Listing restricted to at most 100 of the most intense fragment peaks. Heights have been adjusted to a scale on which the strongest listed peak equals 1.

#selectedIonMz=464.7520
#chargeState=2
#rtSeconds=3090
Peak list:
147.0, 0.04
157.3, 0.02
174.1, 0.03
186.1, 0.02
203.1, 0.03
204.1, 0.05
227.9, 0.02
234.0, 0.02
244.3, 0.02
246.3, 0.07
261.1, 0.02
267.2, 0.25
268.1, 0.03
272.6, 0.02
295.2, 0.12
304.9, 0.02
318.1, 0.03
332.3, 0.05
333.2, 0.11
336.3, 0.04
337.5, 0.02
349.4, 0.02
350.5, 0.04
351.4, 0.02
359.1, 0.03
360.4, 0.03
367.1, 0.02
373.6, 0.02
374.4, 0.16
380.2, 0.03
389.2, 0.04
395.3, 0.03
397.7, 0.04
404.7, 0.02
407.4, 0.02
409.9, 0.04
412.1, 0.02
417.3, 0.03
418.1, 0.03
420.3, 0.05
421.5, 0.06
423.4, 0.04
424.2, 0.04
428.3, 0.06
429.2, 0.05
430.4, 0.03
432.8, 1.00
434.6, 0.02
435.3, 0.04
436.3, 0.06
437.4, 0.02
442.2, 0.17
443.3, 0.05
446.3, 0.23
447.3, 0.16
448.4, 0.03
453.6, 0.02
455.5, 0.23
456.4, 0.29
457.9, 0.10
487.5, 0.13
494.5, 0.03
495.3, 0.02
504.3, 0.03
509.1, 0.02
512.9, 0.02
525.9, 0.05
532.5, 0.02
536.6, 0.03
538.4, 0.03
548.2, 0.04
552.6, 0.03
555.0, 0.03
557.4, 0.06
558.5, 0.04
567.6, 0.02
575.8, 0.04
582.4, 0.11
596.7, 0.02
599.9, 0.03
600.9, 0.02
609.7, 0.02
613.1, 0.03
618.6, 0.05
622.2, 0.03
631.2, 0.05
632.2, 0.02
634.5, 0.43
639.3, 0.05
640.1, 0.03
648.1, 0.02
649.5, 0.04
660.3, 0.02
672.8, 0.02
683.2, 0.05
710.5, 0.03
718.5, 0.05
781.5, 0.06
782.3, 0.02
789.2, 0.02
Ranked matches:
#1 M(+15.99)FFLQVK: 0.99
Modified residues: oxidation on M1
Precursor error: +0.7 ppm
Share of listed intensity explained: 24%
Bond coverage: 5 of 6
Explained peaks: y2 at 246.3, y3 at 374.4, y4 at 487.5, y5 at 634.5, y6 at 781.5, b2 at 295.2, b3 at 442.2, b3-H2O at 424.2, a2 at 267.2, b3 M+1 at 443.3, y6 M+1 at 782.3

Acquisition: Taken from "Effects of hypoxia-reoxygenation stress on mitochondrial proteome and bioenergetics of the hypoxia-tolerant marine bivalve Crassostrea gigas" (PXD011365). The sample derives from Magallana gigas. Proteolysis was carried out with trypsin. These are CID spectra. Expect fragment mass errors of up to 0.5 m/z.